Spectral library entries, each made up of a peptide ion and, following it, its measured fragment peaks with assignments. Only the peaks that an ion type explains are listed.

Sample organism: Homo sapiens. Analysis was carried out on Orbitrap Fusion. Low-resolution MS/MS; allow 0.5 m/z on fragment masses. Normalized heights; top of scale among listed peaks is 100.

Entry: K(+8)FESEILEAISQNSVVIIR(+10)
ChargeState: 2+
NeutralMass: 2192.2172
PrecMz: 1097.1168
mz: [185.10,266.20,284.09,298.20,395.21,411.25,413.21,510.30,611.26,629.26,630.25,696.46,697.35,714.43,724.37,742.42,743.42,810.38,827.35,855.34,856.31,938.52,939.63,984.52,1025.58,1026.60,1037.40,1055.56,1056.55,1088.35,1138.64,1139.70,1168.55,1209.71,1210.75,1338.72,1339.70,1451.77,1452.76,1564.84]
intensity: [35,13,15,16,18,21,25,18,13,25,10,18,11,21,15,29,17,20,13,23,13,24,15,17,100,39,13,30,17,23,56,33,14,92,61,75,64,90,64,29]
assignment: ["y1","b2-H2O","b2","y2","b3-H2O","y3","b3","y4","b5-H2O","b5","b5 iso1","y6","y6 iso1","a6","b6-H2O","b6","b6 iso1","y7","a7","b7","b7 iso1","y8","y8 iso1","b8","y9","y9 iso1","b9-H2O","b9","b9 iso1","prec-H2O 2+","y10","y10 iso1","b10","y11","y11 iso1","y12","y12 iso1","y13","y13 iso1","y14"]
Match confidence: secure, 99%

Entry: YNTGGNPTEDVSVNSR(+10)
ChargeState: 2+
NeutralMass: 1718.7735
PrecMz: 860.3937
mz: [185.10,250.08,261.05,272.16,278.10,362.12,379.13,386.14,418.11,475.23,476.20,485.19,493.16,554.24,557.39,572.24,589.10,590.17,591.25,607.34,671.31,672.34,768.34,786.37,915.42,998.42,1016.41,1017.41,1095.46,1113.53,1114.51,1227.50,1228.56,1284.53,1285.61,1341.52,1342.54,1442.61,1443.52]
intensity: [4,3,4,3,14,2,4,10,3,2,3,6,3,3,12,24,4,7,2,6,21,4,3,18,16,2,12,5,10,100,48,10,6,10,9,15,9,6,7]
assignment: ["y1","a2","b2-NH3","y2","b2","b3-NH3","b3","y3","b4-H2O","b5-H2O","b5-NH3","y4","b5","y5-H2O","y10 2+","y5","b6-H2O","b6-NH3","b6-NH3 iso1","b6","y6","y6 iso1","y7-H2O","y7","y8","y9-H2O","y9","y9 iso1","y10-H2O","y10","y10 iso1","y11","y11 iso1","y12","y12 iso1","y13","y13 iso1","y14","y14 iso1"]
Match confidence: secure, 99%

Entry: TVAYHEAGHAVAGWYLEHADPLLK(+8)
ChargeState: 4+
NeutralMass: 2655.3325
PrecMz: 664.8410
mz: [159.04,173.11,183.09,201.14,268.18,272.13,401.29,478.32,479.28,483.90,519.45,575.39,629.31,633.01,647.37,660.41,725.79,760.99,801.51,802.38,930.43,931.41,978.54,1043.55,1044.46,1206.56,1207.57]
intensity: [20,100,12,43,25,19,8,63,15,35,24,7,8,14,8,9,12,11,15,7,14,9,9,25,18,9,8]
assignment: ["imm W","a2","b2-H2O","b2","y2","b3","y7 2+","y4","y4 iso1","b9 2+ or y12 3+","b10 2+","y5-H2O","y17 3+","b13 2+","y6-NH3","prec-H2O 4+","b14 2+ or y12 2+","y13 2+","y7","y7 iso1","y8","y8 iso1","y18 2+","y9","y9 iso1","y10","b12"]
Match confidence: secure, 99%

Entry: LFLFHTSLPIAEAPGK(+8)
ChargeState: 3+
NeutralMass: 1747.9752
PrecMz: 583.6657
mz: [155.10,212.21,233.18,261.18,309.22,362.25,374.24,380.29,381.26,395.72,509.32,510.36,580.37,581.33,658.41,659.39,693.46,694.41,741.43,759.47,790.48,791.48,828.48,829.47,846.51,847.48,941.55,942.53,959.57,960.53,990.53,1091.60,1092.55]
intensity: [14,16,36,16,100,3,4,35,5,19,11,3,52,14,7,3,18,7,3,7,24,11,20,11,15,7,20,11,15,7,5,8,4]
assignment: ["y1","y2","a2","b2","y3","y4-H2O","b3","y4","y4 iso1","y8 2+","y5","y5 iso1","y6","y6 iso1","b5","b5 iso1","y7","y7 iso1","b6-H2O","b6","y8","y8 iso1","b7-H2O","b7-H2O iso1","b7","b7 iso1","b8-H2O","b8-H2O iso1","b8","b8 iso1","y10","y11","y11 iso1"]
Match confidence: secure, 99%

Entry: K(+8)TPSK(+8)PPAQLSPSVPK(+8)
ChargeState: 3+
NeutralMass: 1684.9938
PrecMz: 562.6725
mz: [155.11,176.13,220.18,234.15,238.15,252.20,422.25,483.87,516.30,535.35,558.41,565.02,576.51,622.34,632.96,668.44,676.54,725.09,735.48,863.45,1031.60,1032.55,1128.63,1129.66]
intensity: [17,6,14,21,13,100,6,11,6,8,5,75,6,8,10,9,7,31,6,5,20,9,65,38]
assignment: ["y1","y3 2+","b2-H2O","y2-H2O","b2","y2","b4","y14 3+","y10 2+","y5","b5","y11 2+","b11 2+","y6","y12 2+","b13 2+","y13 2+","y14 2+","y7","y8","y10","y10 iso1","y11","y11 iso1"]
Match confidence: secure, 99%